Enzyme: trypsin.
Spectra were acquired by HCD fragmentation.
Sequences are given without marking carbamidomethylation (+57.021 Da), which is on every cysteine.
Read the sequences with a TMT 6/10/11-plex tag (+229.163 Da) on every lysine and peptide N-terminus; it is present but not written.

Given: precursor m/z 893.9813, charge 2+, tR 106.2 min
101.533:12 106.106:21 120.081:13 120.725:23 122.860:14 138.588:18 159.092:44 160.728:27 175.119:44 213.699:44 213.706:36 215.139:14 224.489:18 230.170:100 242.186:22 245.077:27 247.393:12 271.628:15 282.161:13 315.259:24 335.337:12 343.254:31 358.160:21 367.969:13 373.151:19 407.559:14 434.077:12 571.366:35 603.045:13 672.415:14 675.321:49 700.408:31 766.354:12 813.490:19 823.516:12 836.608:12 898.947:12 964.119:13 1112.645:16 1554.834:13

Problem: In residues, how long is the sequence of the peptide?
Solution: Its length is 13 residues.

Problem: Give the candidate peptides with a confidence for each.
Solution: LLDELLADWANER
Chance of being right: 0.99

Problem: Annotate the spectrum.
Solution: 159.09 imm. W | 175.12 y1 | 230.17 cleaved tag | 315.26 a1 | 343.25 b1 | 358.16 internal LDE | 373.15 internal ADW | 571.37 b3 | 672.42 a4 | 675.32 y5 | 700.41 b4 | 813.49 b5 | 1112.65 b8